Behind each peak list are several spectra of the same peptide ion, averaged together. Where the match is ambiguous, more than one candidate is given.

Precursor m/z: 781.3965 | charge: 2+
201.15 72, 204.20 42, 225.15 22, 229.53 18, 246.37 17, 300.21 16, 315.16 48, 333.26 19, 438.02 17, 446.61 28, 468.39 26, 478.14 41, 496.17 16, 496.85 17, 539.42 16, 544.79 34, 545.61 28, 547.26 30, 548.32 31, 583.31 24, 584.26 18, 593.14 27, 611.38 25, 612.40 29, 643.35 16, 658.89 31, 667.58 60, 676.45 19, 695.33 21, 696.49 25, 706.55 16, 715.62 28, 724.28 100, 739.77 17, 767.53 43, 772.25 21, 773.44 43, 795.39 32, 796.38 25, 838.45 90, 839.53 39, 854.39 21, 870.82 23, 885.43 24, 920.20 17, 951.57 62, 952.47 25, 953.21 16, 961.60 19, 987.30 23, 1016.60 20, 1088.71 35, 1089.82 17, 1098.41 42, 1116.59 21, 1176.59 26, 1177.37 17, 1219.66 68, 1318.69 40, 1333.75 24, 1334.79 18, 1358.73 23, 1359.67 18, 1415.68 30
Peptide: DIGTSHIAGYTLEGK - 99%
Explained intensity: 49% | Bonds covered: 10 of 14
Matched peaks: a2 201.15, y2 204.20, y3 333.26, y10^2 544.79, y5 547.26, a6 583.31, b6-18 593.14, b6 611.38, y13^2 667.58, b7 or y14^2 724.28, y7 767.53, precursor-18^2 772.25, b8 795.39, y8 838.45, y8 13C 839.53, y9 951.57, y9 13C 952.47, y10 1088.71, y10 13C 1089.82, b11 1116.59, y13 1333.75, y13 13C 1334.79, b13 1358.73, b13 13C 1359.67, b14 1415.68

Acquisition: Sample: Escherichia coli. Spectra were acquired by HCD fragmentation. Fragment masses are of low resolution, good to about 0.5 m/z.